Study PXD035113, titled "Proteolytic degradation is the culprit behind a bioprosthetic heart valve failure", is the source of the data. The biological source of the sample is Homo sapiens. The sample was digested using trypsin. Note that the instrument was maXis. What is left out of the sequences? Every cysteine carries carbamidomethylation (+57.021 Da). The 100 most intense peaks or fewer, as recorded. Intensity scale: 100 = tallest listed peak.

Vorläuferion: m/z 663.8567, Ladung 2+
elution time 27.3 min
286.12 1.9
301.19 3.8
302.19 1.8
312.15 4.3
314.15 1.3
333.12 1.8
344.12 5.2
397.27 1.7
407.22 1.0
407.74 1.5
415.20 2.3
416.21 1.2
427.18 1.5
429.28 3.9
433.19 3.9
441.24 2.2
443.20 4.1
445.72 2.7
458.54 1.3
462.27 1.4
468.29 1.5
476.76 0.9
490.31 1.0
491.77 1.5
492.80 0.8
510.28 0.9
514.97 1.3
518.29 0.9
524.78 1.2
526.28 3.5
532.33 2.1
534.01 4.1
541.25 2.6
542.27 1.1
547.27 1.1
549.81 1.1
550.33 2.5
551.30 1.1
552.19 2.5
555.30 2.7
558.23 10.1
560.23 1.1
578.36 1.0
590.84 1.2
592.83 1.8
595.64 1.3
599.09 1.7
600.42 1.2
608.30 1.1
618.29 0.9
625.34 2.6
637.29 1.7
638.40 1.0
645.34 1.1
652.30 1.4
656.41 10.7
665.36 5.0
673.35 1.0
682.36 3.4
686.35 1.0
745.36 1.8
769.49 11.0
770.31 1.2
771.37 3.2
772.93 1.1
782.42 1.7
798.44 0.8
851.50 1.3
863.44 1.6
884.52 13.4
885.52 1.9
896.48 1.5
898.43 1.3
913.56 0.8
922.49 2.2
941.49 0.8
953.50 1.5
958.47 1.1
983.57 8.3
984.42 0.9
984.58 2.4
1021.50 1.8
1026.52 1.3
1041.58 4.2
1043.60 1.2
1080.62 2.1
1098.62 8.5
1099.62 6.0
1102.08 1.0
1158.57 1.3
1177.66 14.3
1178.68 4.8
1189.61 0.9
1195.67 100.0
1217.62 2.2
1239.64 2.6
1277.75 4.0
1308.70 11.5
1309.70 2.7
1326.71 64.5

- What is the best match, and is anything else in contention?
  MPDVDLNLKGPK
Confidence: 99%

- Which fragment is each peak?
  y11 1195.67
precursor 1326.71
y11-H2O 1177.66
y8 884.52
y7 769.49
y6 656.41
b5 558.23
y10 1098.62
y9 983.57
y10 isotope 1099.62
b3 344.12
int(PDV) 312.15
b4 443.20
y4 429.28
y3 301.19
y9 isotope 984.58
y10-H2O 1080.62
y8 isotope 885.52
y3 isotope 302.19
int(PDVD) 427.18
b8 898.43
b9 1026.52
y10++ 549.81

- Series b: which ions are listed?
  b3, b4, b5, b8 and b9.